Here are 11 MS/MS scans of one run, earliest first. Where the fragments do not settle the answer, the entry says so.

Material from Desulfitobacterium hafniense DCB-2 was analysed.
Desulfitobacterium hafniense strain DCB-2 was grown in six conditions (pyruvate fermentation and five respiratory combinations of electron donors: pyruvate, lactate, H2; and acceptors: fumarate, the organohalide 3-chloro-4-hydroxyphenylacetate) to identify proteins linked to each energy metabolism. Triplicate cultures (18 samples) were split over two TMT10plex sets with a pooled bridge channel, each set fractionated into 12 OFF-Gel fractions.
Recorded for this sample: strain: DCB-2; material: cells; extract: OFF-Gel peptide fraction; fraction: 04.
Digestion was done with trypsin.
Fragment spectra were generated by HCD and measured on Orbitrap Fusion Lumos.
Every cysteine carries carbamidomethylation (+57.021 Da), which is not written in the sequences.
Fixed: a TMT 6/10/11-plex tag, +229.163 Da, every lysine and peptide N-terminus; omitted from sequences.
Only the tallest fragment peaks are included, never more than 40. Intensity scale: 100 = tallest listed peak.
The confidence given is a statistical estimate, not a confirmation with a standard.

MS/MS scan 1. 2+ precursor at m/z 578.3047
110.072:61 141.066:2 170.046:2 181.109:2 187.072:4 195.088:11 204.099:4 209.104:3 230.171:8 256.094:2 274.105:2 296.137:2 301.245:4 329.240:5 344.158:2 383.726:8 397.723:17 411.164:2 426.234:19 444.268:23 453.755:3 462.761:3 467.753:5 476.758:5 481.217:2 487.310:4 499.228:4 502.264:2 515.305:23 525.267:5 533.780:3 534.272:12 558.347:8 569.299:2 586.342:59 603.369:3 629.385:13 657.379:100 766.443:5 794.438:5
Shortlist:
1. VDAAAHGTNA (prob. 99%)
Peaks accounted for: {"110.07": "imm H", "181.11": "int AH-CO", "187.07": "y2-NH3", "195.09": "int HG", "204.10": "y2", "209.10": "int AH", "230.17": "whole tag", "296.14": "int HGT", "301.25": "a1", "329.24": "b1", "344.16": "y4-H2O", "397.72": "b6 2+", "426.23": "b7 2+", "444.27": "b2", "467.75": "b8-H2O 2+", "476.76": "b8 2+", "481.22": "y5-H2O", "487.31": "a3", "499.23": "y5", "515.31": "b3", "525.27": "b9-NH3 2+", "533.78": "b9 2+", "558.35": "a4", "569.30": "precursor-H2O 2+", "586.34": "b4", "629.39": "a5", "657.38": "b5", "766.44": "a6", "794.44": "b6"}

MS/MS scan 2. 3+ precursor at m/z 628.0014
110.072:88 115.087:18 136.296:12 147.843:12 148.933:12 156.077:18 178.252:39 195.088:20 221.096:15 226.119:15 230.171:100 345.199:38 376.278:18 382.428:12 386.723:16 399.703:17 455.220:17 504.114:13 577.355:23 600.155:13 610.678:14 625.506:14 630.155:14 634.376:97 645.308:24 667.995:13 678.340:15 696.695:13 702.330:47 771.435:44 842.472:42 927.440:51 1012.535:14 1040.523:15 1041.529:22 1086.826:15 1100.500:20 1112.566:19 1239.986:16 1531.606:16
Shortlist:
1. N(deam)GENGPQLAHGSNK (prob. 98%)
Peaks accounted for: {"110.07": "imm H", "195.09": "int HG", "226.12": "int PQ", "230.17": "whole tag", "345.20": "b1", "376.28": "y1", "577.36": "y3", "634.38": "y4", "645.31": "b4", "702.33": "b5", "771.44": "y5", "842.47": "y6", "927.44": "b7", "1012.54": "a8", "1040.52": "b8"}

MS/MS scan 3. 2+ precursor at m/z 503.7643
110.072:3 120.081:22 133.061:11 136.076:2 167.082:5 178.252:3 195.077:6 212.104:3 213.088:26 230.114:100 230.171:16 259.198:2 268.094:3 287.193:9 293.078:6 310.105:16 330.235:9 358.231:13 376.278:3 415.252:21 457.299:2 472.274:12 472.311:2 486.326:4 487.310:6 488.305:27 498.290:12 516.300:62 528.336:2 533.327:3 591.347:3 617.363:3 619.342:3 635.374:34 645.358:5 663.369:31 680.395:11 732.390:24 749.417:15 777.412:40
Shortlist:
1. GAGTFNPN (prob. 99%)
Peaks accounted for: {"120.08": "imm F", "133.06": "y1", "212.10": "y2-H2O", "213.09": "y2-NH3", "230.11": "y2", "230.17": "whole tag", "259.20": "a1", "287.19": "b1", "330.24": "a2", "358.23": "b2", "415.25": "b3", "488.31": "a4", "498.29": "b4-H2O", "516.30": "b4", "635.37": "a5", "645.36": "b5-H2O", "663.37": "b5", "749.42": "a6", "777.41": "b6"}

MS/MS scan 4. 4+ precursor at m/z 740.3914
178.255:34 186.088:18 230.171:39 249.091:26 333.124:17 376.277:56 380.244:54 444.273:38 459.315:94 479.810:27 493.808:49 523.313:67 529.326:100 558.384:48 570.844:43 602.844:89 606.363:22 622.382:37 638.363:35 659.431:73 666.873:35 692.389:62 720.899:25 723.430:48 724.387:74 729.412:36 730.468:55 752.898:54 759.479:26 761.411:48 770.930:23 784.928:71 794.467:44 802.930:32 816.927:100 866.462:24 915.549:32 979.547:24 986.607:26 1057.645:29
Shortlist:
1. KGDQVAM(ox)AGDGQVTMGQATVM(diox)K (prob. 55%)
2. KGDQVAM(ox)AGDGQVTM(diox)GQATVMK (prob. 30%)
3. anything else (prob. 15%)
Peaks accounted for, taking the likeliest candidate: {"186.09": "int GQ", "230.17": "whole tag", "376.28": "y1", "380.24": "b3 2+", "444.27": "b4 2+", "493.81": "b5 2+", "529.33": "b6 2+", "602.84": "b7 2+", "666.87": "b9 2+", "724.39": "b10 2+", "752.90": "b11 2+", "759.48": "b3", "816.93": "b12 2+", "866.46": "b13 2+", "986.61": "b5", "1057.65": "b6"}

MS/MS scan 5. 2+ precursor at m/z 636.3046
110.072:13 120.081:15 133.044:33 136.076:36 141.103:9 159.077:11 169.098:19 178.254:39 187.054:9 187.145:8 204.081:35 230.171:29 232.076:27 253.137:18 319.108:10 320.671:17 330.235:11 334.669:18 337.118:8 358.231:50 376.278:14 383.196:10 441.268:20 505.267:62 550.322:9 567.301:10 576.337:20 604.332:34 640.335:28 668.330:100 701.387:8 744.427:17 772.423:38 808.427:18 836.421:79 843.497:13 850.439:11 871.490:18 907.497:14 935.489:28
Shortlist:
1. QM(ox)YPAVCAS (prob. 99%)
Peaks accounted for: {"133.04": "imm C(cam)", "136.08": "imm Y", "141.10": "int PA-CO", "159.08": "y2-H2O", "169.10": "int PA", "204.08": "int CA-CO", "230.17": "whole tag", "232.08": "int CA", "319.11": "y3-H2O", "330.24": "a1", "337.12": "y3", "358.23": "b1", "441.27": "b2-CH4SO", "505.27": "b2", "604.33": "b3-CH4SO", "640.34": "a3", "668.33": "b3", "701.39": "b4-CH4SO", "772.42": "b5-CH4SO", "808.43": "a5", "836.42": "b5", "871.49": "b6-CH4SO", "907.50": "a6", "935.49": "b6"}

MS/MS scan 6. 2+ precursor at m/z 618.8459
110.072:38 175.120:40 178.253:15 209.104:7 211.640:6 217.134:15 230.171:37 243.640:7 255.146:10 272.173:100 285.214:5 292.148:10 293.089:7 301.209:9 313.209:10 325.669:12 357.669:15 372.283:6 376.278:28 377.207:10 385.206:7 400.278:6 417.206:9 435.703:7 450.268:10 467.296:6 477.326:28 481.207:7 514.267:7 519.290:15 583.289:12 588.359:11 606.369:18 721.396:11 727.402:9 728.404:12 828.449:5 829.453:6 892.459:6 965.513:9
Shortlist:
1. AVYSISDPR (prob. 98%)
Peaks accounted for: {"175.12": "y1", "230.17": "whole tag", "255.15": "y2-NH3", "272.17": "y2", "301.21": "b1", "372.28": "a2", "400.28": "b2", "965.51": "b7"}

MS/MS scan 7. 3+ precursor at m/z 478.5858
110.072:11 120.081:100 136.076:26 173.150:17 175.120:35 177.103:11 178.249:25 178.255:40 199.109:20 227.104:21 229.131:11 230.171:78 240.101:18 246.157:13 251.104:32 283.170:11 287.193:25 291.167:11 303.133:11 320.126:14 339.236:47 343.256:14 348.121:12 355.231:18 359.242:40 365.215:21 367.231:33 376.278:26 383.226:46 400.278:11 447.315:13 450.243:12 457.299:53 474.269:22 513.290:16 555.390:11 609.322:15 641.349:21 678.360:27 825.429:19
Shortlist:
1. H(ox)PEFGFDIAR (prob. 60%)
2. HP(ox)EFGFDIAR (prob. 10%)
3. anything else (prob. 30%)
Peaks accounted for, taking the likeliest candidate: {"110.07": "imm H", "120.08": "imm F", "175.12": "y1", "229.13": "y2-NH3", "230.17": "whole tag", "246.16": "y2", "320.13": "int GFD", "355.23": "a1", "359.24": "y3", "383.23": "b1", "474.27": "y4", "609.32": "b3", "678.36": "y6", "825.43": "y7"}

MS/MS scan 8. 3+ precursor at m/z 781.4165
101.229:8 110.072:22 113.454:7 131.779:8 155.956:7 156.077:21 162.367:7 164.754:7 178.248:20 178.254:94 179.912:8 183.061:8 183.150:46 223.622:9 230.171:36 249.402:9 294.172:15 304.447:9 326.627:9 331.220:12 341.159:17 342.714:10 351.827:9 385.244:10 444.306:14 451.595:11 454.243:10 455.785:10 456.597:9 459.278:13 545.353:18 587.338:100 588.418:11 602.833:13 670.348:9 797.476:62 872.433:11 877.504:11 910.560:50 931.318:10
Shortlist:
1. QTQPILVTSGSEGITM(ox)IAGGH (prob. 90%)
Peaks accounted for: {"110.07": "imm H", "156.08": "y1", "230.17": "whole tag", "341.16": "y4", "454.24": "y5", "459.28": "b2", "587.34": "b3", "797.48": "b5", "872.43": "y9", "910.56": "b6"}

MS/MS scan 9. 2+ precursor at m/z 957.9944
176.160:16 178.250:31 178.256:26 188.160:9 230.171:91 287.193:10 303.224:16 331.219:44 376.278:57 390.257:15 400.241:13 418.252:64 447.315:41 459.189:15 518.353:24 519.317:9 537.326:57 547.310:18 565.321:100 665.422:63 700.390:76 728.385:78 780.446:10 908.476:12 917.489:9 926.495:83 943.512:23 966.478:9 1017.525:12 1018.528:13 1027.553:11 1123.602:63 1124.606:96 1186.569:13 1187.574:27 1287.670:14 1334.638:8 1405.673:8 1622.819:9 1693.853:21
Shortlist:
1. TSFYPM(ox)YDFAAK (prob. 95%)
Peaks accounted for: {"230.17": "whole tag", "303.22": "a1", "331.22": "b1", "376.28": "y1", "390.26": "a2", "400.24": "b2-H2O", "418.25": "b2", "447.32": "y2", "518.35": "y3", "537.33": "a3", "547.31": "b3-H2O", "565.32": "b3", "665.42": "y4", "700.39": "a4", "728.39": "b4", "780.45": "y5", "908.48": "b6-CH4SO", "926.50": "y6-NH3", "943.51": "y6", "1123.60": "y8-CH4SO", "1186.57": "b8-CH4SO"}

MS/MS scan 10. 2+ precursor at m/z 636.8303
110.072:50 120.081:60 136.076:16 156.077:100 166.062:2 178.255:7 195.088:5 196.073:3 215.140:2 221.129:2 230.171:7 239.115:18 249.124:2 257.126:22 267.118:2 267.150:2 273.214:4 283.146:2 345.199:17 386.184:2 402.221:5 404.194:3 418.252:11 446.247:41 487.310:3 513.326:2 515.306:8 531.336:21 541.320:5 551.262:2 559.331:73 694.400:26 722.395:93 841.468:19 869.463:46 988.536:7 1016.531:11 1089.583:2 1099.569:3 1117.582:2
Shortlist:
1. DTLYFFTH (prob. 99%)
Peaks accounted for: {"110.07": "imm H", "120.08": "imm F", "136.08": "imm Y", "156.08": "y1", "215.14": "int TL", "221.13": "int FT-CO", "230.17": "whole tag", "239.12": "y2-H2O", "249.12": "int FT", "257.13": "y2", "345.20": "b1", "386.18": "y3-H2O", "404.19": "y3", "418.25": "a2", "446.25": "b2", "531.34": "a3", "541.32": "b3-H2O", "551.26": "y4", "559.33": "b3", "694.40": "a4", "722.40": "b4", "841.47": "a5", "869.46": "b5", "988.54": "a6", "1016.53": "b6", "1089.58": "a7", "1099.57": "b7-H2O", "1117.58": "b7"}

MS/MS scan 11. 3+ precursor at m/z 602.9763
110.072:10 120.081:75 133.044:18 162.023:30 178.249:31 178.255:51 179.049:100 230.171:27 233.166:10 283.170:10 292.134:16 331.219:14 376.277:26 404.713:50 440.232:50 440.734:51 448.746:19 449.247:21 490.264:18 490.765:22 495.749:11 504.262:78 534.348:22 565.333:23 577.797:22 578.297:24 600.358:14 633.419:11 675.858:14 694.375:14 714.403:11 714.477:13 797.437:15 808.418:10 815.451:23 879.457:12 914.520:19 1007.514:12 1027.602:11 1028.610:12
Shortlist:
1. TPHENAQFLTFIC (prob. 70%)
2. TPHENAQFLTFLC (prob. 25%)
Peaks accounted for, taking the likeliest candidate: {"110.07": "imm H", "120.08": "imm F", "133.04": "imm C(cam)", "179.05": "y1", "230.17": "whole tag", "283.17": "b3 2+", "292.13": "y2", "331.22": "b1", "404.71": "b5 2+", "440.23": "b6 2+", "440.73": "b6 2+ iso1", "495.75": "b7-NH3 2+", "504.26": "b7 2+", "565.33": "b3", "577.80": "b8 2+", "578.30": "b8 2+ iso1", "675.86": "b10-H2O 2+", "694.38": "b4", "808.42": "b5", "879.46": "b6", "1007.51": "b7"}